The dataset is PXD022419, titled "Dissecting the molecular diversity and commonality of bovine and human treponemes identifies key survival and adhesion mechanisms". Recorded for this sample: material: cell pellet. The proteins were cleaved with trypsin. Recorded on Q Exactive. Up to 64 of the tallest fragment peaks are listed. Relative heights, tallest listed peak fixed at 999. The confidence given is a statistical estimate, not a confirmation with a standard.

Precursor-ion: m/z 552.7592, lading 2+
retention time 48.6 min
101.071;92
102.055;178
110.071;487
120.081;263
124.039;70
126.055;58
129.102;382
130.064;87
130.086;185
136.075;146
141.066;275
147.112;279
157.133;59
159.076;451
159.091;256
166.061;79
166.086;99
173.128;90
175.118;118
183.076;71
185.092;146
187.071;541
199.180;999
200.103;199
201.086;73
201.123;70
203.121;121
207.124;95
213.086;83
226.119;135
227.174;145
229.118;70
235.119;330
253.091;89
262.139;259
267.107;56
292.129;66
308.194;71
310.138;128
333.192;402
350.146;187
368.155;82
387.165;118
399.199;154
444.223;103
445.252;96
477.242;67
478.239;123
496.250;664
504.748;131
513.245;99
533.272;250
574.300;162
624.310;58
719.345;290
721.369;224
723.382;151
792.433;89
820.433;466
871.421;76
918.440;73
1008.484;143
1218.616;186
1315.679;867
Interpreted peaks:
147.112	y1+ +K
333.192	y2+ +W
533.272	y4+ +AE
719.345	y5+ +W
918.440	y7+ +AQ
187.071	b2+ +GE
129.102	y1-H2O+
130.086	y1-NH3+
444.223	y3-H2O+
368.155	b4-H2O+
159.076	a2+
387.165	internal-WAE
101.071	Q immonium
102.055	E immonium
159.091	W immonium
Interpretation: GEAQWAEWK
Est. probability: 0.99
Chemical formula: C51H69N13O15
Mass error: +0.2 ppm
Bond coverage: 5 of 8
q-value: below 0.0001
Protein: BIG2 domain-containing protein (HMPREF9195_00010, A0AA87TFW0)
Location: 793-801
Probable co-eluting peptide: LIDPPLHEFVPHDK, 3+, precursor 552.96. Ions: b2+ 227.174, y2+ 262.139, y3+ 399.199, y4+ 496.250, y8+ 1008.484, y11+ 1315.679